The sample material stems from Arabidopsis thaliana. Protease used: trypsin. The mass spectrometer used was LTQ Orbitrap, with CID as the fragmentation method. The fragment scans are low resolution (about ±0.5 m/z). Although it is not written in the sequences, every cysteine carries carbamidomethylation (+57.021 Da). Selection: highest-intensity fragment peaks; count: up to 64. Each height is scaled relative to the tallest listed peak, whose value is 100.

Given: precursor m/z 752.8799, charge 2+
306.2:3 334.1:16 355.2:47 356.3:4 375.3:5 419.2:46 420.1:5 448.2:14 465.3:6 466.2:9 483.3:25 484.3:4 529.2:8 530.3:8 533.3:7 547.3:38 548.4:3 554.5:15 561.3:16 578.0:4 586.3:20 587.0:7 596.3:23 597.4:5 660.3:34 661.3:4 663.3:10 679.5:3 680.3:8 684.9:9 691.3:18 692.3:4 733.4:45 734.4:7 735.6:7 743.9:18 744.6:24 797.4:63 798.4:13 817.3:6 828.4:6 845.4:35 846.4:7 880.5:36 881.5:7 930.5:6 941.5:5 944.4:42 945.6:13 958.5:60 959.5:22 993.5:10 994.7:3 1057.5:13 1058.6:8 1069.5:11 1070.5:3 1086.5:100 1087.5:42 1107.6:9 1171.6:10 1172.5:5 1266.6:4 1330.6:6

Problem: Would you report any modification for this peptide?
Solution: Yes. Present: oxidation on M10.

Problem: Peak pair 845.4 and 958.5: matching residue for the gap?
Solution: A difference of 113.1 is observed; it matches leucine or isoleucine (L/I), residue mass 113.1.

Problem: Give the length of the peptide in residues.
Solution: 11 amino acid residues.

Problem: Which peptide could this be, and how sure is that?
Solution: FWNLFHLQPM(ox)R (0.95)

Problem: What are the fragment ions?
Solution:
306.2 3 a2
334.1 16 b2
355.2 47 none
356.3 4 none
375.3 5 none
419.2 46 y3
420.1 5 none
448.2 14 b3
465.3 6 none
466.2 9 none
483.3 25 none
484.3 4 none
529.2 8 y4-H2O or y8²⁺
530.3 8 none
533.3 7 a4
547.3 38 y4
548.4 3 y4 M+1
554.5 15 none
561.3 16 b4
578.0 4 none
586.3 20 y9²⁺
587.0 7 none
596.3 23 none
597.4 5 none
660.3 34 y5
661.3 4 y5 M+1
663.3 10 none
679.5 3 y10²⁺
680.3 8 a5
684.9 9 none
691.3 18 b5-NH3
692.3 4 b5-NH3 M+1
733.4 45 none
734.4 7 none
735.6 7 none
743.9 18 precursor-H2O²⁺
744.6 24 precursor-NH3²⁺
797.4 63 y6
798.4 13 y6 M+1
817.3 6 a6
828.4 6 b6-NH3
845.4 35 b6
846.4 7 b6 M+1
880.5 36 none
881.5 7 none
930.5 6 a7
941.5 5 b7-NH3
944.4 42 y7
945.6 13 y7 M+1
958.5 60 b7
959.5 22 b7 M+1
993.5 10 none
994.7 3 none
1057.5 13 y8
1058.6 8 none
1069.5 11 b8-NH3
1070.5 3 b8-NH3 M+1
1086.5 100 b8
1087.5 42 b8 M+1
1107.6 9 none
1171.6 10 y9
1172.5 5 y9 M+1
1266.6 4 none
1330.6 6 b10

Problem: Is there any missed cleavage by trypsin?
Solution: Zero missed sites.

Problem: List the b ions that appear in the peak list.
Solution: b2, b3, b4, b6, b7, b8 and b10.